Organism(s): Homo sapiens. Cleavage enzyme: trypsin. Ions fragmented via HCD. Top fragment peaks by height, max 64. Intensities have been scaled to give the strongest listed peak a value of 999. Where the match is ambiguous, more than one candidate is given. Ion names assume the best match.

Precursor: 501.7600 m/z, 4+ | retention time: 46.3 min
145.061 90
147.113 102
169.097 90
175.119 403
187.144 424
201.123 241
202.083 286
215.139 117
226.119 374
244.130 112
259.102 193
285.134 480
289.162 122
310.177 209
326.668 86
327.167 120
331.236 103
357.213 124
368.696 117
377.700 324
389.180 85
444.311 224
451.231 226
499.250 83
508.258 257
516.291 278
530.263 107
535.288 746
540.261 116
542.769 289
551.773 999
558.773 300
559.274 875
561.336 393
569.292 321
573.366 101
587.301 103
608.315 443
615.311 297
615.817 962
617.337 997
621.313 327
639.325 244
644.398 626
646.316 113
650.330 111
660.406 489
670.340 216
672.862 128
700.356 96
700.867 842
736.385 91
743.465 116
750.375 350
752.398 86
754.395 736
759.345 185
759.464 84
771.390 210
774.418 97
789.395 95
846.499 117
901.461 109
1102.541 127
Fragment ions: y1 175.119 | int. TI-CO 187.144 | int. IS 201.123 | int. SN 202.083 | int. TI 215.139 | b2-H2O 226.119 | b2 244.130 | int. FH 285.134 | y2 289.162 | b3 357.213 | y6-H2O(2+) 368.696 | y6(2+) 377.700 | y7(2+) 451.231 | y8-H2O(2+) 499.250 | y8(2+) 508.258 | y4 516.291 | y9-H2O(2+) 542.769 | y9(2+) 551.773 | b5-H2O 569.292 | b5 587.301 | y10(2+) 608.315 | y5 617.337 | y11-NH3(2+) 650.330 | b6-H2O 670.340 | y12-H2O(2+) 700.356 | y6-H2O 736.385 | y6 754.395 | b7-H2O 771.390 | b7 789.395 | y7 901.461 | y9 1102.541
Top hit: KDIETTTISNFHTQVNR
Probability correct: 0.99
Modifications: none
Elemental formula: C85H138N26O30
Share of listed intensity explained: 50%
From protein: Lysine-specific demethylase 9 (RSBN1, Q5VWQ0)
Residues: 446-462
Residues whose order the peaks leave open: K1-D2, E4-T5, Q14-V15